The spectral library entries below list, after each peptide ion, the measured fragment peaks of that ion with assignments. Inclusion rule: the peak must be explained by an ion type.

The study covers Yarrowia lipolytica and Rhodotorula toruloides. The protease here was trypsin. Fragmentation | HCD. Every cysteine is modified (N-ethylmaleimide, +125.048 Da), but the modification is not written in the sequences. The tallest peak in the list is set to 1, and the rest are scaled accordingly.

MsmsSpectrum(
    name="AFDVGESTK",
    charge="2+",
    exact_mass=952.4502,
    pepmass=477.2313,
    mz=[120.080, 129.101, 130.085, 147.112, 187.106, 191.117, 215.101, 219.112, 235.106, 248.159, 263.101, 334.138, 335.191, 401.166, 441.713, 464.234, 521.255, 620.324, 717.341, 718.323, 735.350, 882.418],
    intensity=[0.377, 0.015, 0.011, 0.023, 0.038, 0.682, 0.012, 0.172, 0.015, 0.034, 0.085, 0.212, 0.086, 0.017, 0.046, 0.025, 0.342, 0.267, 0.041, 0.016, 1.000, 0.079],
    label=["immonium F", "y1-H2O", "y1-NH3", "y1", "DV-CO internal", "a2", "DV internal", "b2", "FD-CO internal", "y2", "FD internal", "b3", "y3", "DVGE internal", "y8++", "y4", "y5", "y6", "y7-H2O", "y7-NH3", "y7", "y8"]
)
Probability: 99%

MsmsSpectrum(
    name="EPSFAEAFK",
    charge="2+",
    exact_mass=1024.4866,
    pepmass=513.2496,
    mz=[120.080, 129.101, 130.085, 147.112, 199.107, 201.086, 207.112, 209.091, 227.102, 235.106, 272.123, 276.170, 294.180, 296.123, 306.143, 356.686, 365.217, 391.196, 400.202, 419.191, 435.188, 443.191, 448.728, 476.249, 494.260, 547.286, 565.296, 643.270, 712.362, 714.307, 799.396, 896.447],
    intensity=[0.205, 0.063, 0.048, 0.147, 0.039, 0.038, 0.436, 0.379, 0.022, 0.087, 0.055, 0.017, 0.178, 0.130, 0.020, 0.038, 0.228, 0.035, 0.077, 0.026, 0.015, 0.167, 0.113, 0.060, 0.309, 0.033, 1.000, 0.052, 0.210, 0.031, 0.642, 0.015],
    label=["immonium F", "y1-H2O", "y1-NH3", "y1", "a2", "AE internal", "SF-CO internal", "b2-H2O", "b2", "SF internal", "AEA internal", "y2-H2O", "y2", "b3-H2O", "SFA internal", "y6++", "y3", "y7-H2O++", "y7++", "FAEA internal", "SFAE internal", "b4-H2O", "y8++", "y4-H2O", "y4", "y5-H2O", "y5", "b6-H2O", "y6", "b7-H2O", "y7", "y8"]
)
Probability: 99%